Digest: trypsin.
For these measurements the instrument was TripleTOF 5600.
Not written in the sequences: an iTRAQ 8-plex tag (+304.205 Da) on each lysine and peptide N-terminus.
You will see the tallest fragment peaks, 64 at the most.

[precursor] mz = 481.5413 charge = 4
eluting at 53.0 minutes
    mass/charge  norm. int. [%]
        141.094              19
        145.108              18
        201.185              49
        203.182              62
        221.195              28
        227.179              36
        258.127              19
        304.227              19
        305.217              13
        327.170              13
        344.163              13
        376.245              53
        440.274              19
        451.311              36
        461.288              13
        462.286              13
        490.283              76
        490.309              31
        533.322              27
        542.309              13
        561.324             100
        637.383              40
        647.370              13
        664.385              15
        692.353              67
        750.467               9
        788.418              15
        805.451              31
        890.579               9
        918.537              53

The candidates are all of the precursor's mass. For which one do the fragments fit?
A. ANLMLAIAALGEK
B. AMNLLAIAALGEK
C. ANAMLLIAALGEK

C: ANAMLLIAALGEK. Matches (b and y ions) = 6 for A, 5 for B and 9 for C.

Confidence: 0.99
Peak identities: y1 (451.311), y3 (637.383), y4 (750.467), b1 (376.245), b2 (490.283), b3 (561.324), b4 (692.353), b5 (805.451), b6 (918.537), b5-17 (788.418), a2 (462.286), a3 (533.322)